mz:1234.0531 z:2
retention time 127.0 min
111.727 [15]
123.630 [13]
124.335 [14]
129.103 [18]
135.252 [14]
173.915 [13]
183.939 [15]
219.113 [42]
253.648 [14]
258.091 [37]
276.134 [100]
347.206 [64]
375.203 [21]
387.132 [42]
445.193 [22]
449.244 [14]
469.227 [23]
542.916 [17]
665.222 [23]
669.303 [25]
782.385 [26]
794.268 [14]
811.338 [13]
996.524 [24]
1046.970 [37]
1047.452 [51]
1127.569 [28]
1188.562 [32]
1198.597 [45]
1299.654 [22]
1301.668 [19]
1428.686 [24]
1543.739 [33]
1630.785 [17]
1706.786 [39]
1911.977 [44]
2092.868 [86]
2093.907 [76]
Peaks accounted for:
469.227,y3
669.303,y5
782.385,y6
996.524,y8
1127.569,y9
1198.597,y10
1299.654,y11
1428.686,y12
1543.739,y13
1706.786,y14
2092.868,y17
1046.970,y17^2+
219.113,b2
276.134,b3
375.203,b4
347.206,a4
258.091,internal-PC(cam)
387.132,internal-PC(cam)E
665.222,internal-PC(cam)EYD
794.268,internal-PC(cam)EYDE
Top candidate: AFGVPC(cam)EYDETAMTLLAEMYR
Reliability: 99%
Modified residues: carbamidomethylation on C6; Chemical formula: C108H163N25O35S3; Cleavages seen: 13 of 20; Stretches of unproven order: A1-F2, P5-E7, T14-L15, A17-E18, M19-R21

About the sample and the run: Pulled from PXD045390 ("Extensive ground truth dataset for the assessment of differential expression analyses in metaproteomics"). The proteins underwent trypsin digestion. How were the spectra acquired? On Orbitrap Exploris 480, using HCD.